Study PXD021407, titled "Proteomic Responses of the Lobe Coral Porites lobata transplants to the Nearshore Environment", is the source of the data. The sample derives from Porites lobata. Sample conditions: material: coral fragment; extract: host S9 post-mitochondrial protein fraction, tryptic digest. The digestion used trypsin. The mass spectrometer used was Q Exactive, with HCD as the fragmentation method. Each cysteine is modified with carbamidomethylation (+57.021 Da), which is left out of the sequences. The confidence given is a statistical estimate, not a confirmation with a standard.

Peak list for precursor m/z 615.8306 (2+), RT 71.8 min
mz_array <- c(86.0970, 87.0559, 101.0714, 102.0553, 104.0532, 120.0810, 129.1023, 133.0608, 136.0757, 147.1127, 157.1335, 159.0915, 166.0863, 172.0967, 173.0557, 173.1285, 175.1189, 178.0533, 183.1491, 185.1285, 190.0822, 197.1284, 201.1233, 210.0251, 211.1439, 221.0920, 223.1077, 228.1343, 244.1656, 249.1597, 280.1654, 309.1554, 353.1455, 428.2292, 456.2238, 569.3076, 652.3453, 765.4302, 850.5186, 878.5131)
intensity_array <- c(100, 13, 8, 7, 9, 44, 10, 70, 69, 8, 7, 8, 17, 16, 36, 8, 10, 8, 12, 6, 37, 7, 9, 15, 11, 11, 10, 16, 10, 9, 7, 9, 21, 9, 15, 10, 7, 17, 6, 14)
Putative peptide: LPPNFPVIYGN, 99%
Mods: none | Molecular formula: C60H87N13O15 | Calculated mass: 1229.6445 Da | Precursor mass error: +1.8 ppm | Protein: phosphoenolpyruvate carboxykinase (GTP) (PLOB_00004381, A0ABN8QBF0) | Neutral mass: 1229.647 Da | Termini: one end was not made by the enzyme
Fragment assignments:
* 86.0970 = imm(L/I)
* 133.0608 = y1
* 136.0757 = imm(Y)
* 120.0810 = imm(F)
* 190.0822 = y2
* 173.0557 = y2-NH3
* 353.1455 = y3
* 765.4302 = b7
* 456.2238 = internal-PPNF
* 878.5131 = b8
* 87.0559 = imm(N)
* 183.1491 = a2
* 211.1439 = b2
* 221.0920 = internal-YG
* 569.3076 = b5
* 309.1554 = internal-PPN
* 197.1284 = internal-PV
* 652.3453 = internal-PPNFPV
* 850.5186 = a8